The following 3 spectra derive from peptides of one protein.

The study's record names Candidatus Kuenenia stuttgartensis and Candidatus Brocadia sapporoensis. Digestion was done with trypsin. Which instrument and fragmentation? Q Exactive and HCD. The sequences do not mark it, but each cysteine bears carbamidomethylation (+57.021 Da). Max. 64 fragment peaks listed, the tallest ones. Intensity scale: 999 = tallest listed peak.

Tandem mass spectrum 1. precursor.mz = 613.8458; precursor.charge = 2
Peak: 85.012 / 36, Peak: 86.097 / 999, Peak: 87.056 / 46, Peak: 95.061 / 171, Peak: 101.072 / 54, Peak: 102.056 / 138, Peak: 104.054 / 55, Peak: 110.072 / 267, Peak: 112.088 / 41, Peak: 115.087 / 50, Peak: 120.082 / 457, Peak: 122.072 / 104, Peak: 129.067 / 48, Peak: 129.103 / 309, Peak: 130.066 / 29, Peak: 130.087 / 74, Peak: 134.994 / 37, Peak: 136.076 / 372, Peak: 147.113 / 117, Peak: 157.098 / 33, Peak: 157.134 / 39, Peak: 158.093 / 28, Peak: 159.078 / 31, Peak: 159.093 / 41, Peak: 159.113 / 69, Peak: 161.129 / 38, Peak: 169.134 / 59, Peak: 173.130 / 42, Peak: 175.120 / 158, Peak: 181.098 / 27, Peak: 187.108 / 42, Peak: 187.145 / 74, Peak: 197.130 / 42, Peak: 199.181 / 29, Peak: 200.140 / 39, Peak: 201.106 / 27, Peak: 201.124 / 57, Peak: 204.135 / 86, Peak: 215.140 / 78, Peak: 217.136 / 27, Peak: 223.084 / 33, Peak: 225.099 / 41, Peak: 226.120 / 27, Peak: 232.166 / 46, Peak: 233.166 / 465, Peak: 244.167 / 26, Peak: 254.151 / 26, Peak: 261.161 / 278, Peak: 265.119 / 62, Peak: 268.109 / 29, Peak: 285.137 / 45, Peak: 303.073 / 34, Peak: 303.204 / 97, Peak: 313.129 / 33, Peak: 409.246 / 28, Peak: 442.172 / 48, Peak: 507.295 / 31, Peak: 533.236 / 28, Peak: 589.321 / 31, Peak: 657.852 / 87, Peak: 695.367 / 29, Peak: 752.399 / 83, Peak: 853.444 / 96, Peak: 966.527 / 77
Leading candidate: IFLTGSTGFVGK, probability 99%
Ions assigned: 147.113 (y1), 204.135 (y2), 303.204 (y3), 507.295 (y5), 752.399 (y8), 853.444 (y9), 966.527 (y10), 261.161 (b2), 129.103 (y1-H2O), 130.087 (y1-NH3), 187.108 (y2-NH3), 233.166 (a2), 157.098 (internal-VG), 159.078 (internal-TG), 187.145 (internal-LT-CO), 197.130 (internal-LT-H2O), 215.140 (internal-LT), 86.097 (L/I immonium), 120.082 (F immonium)

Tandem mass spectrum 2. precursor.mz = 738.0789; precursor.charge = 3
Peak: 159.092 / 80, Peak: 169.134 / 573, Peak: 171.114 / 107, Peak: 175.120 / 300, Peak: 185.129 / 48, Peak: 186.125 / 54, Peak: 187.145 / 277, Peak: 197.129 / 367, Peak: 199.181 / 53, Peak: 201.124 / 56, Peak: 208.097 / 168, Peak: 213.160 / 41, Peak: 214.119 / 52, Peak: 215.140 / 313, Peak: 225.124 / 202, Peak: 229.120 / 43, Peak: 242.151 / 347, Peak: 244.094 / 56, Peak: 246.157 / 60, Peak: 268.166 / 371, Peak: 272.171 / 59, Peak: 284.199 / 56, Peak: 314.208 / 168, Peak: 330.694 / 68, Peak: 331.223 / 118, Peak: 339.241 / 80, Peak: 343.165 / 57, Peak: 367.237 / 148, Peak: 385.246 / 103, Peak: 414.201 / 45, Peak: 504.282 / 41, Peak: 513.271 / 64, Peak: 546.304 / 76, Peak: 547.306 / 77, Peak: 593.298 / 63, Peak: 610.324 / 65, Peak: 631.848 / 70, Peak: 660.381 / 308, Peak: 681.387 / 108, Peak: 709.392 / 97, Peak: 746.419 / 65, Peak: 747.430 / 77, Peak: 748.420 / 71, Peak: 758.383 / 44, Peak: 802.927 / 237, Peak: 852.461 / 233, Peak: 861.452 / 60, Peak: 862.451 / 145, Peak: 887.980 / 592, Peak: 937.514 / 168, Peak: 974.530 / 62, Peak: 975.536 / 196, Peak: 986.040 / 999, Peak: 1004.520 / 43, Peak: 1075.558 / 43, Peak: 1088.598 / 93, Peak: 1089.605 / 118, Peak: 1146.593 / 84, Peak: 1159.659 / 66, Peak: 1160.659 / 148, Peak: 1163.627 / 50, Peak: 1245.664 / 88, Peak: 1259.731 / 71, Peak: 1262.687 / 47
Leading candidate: LQPVAVENVVAAFVDSIERR, probability 99%
Ions assigned: 175.120 (y1), 331.223 (y2), 660.381 (y5), 330.694 (y5(2+)), 1163.627 (y10), 1262.687 (y11), 631.848 (y11(2+)), 681.387 (y12(2+)), 802.927 (y14(2+)), 852.461 (y15(2+)), 887.980 (y16(2+)), 937.514 (y17(2+)), 986.040 (y18(2+)), 242.151 (b2), 758.383 (y6-NH3), 1004.520 (y8-NH3), 1075.558 (y9-NH3), 1146.593 (y10-NH3), 1245.664 (y11-NH3), 225.124 (b2-NH3), 169.134 (internal-PV-CO), 171.114 (internal-VA), 186.125 (internal-NV-CO), 197.129 (internal-PV), 201.124 (internal-SI), 214.119 (internal-NV), 229.120 (internal-VE), 244.094 (internal-EN), 268.166 (internal-PVA), 343.165 (internal-VEN), 367.237 (internal-PVAV), 414.201 (internal-AVEN), 610.324 (internal-PVAVEN)

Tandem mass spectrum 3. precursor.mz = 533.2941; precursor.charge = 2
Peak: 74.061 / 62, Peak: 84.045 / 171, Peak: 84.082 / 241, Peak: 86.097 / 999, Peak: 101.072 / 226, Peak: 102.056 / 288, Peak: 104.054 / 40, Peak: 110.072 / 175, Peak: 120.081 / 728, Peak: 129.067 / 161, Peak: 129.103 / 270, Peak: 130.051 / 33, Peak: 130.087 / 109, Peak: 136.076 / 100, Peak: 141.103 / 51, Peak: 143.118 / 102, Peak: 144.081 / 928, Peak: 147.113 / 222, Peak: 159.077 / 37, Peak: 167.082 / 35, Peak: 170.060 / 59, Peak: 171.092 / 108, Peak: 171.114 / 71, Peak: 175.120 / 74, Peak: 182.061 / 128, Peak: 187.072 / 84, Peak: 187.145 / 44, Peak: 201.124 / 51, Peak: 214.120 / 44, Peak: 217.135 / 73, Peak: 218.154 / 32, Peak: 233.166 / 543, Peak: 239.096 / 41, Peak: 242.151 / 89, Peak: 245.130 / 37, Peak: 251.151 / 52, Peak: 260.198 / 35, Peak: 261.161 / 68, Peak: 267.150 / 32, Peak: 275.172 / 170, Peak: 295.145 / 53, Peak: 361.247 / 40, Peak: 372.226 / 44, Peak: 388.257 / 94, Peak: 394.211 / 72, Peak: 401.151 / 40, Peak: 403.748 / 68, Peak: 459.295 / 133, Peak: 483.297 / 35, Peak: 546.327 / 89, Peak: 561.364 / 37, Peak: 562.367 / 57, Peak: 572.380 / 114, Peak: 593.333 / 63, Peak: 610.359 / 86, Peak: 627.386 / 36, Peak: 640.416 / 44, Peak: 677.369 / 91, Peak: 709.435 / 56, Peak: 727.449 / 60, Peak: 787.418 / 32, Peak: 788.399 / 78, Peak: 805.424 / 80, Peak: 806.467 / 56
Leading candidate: FIQMSALGAK, probability 99%
Ions assigned: 147.113 (y1), 218.154 (y2), 275.172 (y3), 388.257 (y4), 459.295 (y5), 546.327 (y6), 677.369 (y7), 805.424 (y8), 261.161 (b2), 129.103 (y1-H2O), 130.087 (y1-NH3), 201.124 (y2-NH3), 787.418 (y8-H2O), 788.399 (y8-NH3), 394.211 (y8-H2O(2+)), 233.166 (a2), 129.067 (internal-GA), 143.118 (internal-LG-CO), 159.077 (internal-SA), 171.114 (internal-LG), 242.151 (internal-IQ), 84.045 (Q-NH3 immonium), 84.082 (K-NH3 immonium), 86.097 (L/I immonium), 101.072 (Q immonium), 104.054 (M immonium), 120.081 (F immonium)

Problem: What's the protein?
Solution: Putative dehydratase OleE (oleE, Q1PXS0, Kuenenia stuttgartiensis).

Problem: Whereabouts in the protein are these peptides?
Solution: IFLTGSTGFVGK (3-14), FIQMSALGAK (109-118), LQPVAVENVVAAFVDSIERR (182-201).

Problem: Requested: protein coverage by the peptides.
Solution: Of the 297 residues in the protein, the peptides cover 42, or 14%.